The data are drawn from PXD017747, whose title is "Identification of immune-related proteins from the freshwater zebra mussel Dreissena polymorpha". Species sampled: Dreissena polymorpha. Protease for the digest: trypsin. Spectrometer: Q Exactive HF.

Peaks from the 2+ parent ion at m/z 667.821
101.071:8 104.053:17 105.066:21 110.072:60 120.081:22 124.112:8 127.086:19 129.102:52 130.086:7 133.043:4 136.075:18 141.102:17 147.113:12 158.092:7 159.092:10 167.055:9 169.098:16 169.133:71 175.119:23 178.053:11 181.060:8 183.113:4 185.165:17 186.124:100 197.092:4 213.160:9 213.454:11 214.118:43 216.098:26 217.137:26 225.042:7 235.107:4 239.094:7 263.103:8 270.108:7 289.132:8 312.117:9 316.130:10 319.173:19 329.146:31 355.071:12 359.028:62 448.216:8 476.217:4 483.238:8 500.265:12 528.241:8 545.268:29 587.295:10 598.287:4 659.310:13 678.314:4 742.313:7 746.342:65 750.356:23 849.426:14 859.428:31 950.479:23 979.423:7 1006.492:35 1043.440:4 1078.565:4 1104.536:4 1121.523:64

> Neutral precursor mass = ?
1333.627 Da, calculated as (m/z − 1.00728) × 2.

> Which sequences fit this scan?
NVDFISNPEGSR (confidence 99%)

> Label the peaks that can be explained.
120.08 imm. F, 158.09 y1-NH3, 175.12 y1, 186.12 a2, 197.09 b2-NH3, 214.12 b2, 235.11 internal-DF-CO, 263.10 internal-DF, 312.12 b3-NH3, 319.17 y3, 329.15 b3, 448.22 y4, 476.22 b4, 528.24 y5-NH3, 545.27 y5, 659.31 y6, 746.34 y7, 859.43 y8, 1006.49 y9, 1121.52 y10

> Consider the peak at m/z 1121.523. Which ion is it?
Assignment for m/z 1121.523: y10, i.e. the last 10 residues (DFISNPEGSR), charge 1+.

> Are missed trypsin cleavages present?
There are none.

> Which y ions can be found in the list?
y1, y3, y4, y5, y6, y7, y8, y9 and y10.